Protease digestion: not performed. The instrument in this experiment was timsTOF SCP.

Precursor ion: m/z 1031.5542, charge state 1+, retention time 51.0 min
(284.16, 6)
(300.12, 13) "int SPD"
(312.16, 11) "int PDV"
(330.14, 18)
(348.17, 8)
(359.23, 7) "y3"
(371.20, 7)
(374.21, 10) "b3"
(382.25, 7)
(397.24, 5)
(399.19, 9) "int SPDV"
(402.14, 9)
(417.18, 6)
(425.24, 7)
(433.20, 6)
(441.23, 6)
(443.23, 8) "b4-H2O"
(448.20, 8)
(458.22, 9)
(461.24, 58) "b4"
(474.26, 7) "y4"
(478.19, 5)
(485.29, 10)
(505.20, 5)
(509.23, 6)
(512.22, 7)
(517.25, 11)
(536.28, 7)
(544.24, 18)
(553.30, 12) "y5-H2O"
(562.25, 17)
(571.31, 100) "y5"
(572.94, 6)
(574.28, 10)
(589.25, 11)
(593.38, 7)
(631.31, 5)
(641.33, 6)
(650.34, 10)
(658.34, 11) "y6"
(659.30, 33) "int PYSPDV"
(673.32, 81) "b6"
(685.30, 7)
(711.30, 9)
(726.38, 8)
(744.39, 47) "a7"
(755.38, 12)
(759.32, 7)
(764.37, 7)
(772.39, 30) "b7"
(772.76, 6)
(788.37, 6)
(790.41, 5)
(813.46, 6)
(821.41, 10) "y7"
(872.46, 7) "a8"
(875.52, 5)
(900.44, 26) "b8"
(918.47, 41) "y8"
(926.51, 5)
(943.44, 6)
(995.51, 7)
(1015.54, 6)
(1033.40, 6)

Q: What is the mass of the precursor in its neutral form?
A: 1030.547 Da; that is (m/z − 1.00728) times 1.

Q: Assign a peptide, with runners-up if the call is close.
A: IPYSPDVQI [99%]

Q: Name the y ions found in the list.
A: y3, y4, y5, y6, y7 and y8.

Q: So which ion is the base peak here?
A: m/z: 571.31 | Ion: y5 | Description: the last 5 residues (PDVQI), charge 1+

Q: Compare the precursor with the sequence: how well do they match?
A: Taking 1031.5408 as the calculated m/z, the error equals +13.0 ppm.

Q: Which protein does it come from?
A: ER membrane protein complex subunit 1 (EMC1, Q8N766), residues 896 to 904.